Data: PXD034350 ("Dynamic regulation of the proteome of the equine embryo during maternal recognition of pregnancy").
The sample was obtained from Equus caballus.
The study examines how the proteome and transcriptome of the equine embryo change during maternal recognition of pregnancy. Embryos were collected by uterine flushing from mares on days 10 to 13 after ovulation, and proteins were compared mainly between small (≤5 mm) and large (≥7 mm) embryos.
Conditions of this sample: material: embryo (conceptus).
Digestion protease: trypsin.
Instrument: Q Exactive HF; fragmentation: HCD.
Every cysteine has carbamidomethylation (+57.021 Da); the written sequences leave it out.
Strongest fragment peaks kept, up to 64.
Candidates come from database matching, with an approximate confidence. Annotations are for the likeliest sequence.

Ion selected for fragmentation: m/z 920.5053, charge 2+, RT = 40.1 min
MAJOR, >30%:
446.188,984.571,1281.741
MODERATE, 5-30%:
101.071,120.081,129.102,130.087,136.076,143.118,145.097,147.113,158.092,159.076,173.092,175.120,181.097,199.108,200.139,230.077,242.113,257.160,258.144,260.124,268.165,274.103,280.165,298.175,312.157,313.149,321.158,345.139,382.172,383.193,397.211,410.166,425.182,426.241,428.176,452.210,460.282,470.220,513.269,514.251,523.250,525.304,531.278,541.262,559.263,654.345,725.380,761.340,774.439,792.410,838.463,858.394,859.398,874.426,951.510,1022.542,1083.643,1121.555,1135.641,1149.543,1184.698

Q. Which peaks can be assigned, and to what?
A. y1-H2O 129.102; y1-NH3 130.087; a2 145.097; y1 147.113; AS internal 159.076; b2 173.092; PT-H2O internal 181.097; PT internal 199.108; b3-H2O 242.113; LGS internal 258.144; b3 260.124; PLG internal 268.165; SAD internal 274.103; PTV-H2O internal 280.165; PTV internal 298.175; b4-H2O 313.149; ASAD internal 345.139; b5-H2O 428.176; b5 446.188; PLGSAV internal 525.304; b6-H2O 541.262; y8 774.439; y10 984.571; y11 1083.643; y12 1184.698; y13 1281.741

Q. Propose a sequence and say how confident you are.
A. TASADLPTVPLGSAVEAIK
Conf.: confident

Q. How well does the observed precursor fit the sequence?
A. theoretical_mz=920.5067; error=-1.6 ppm.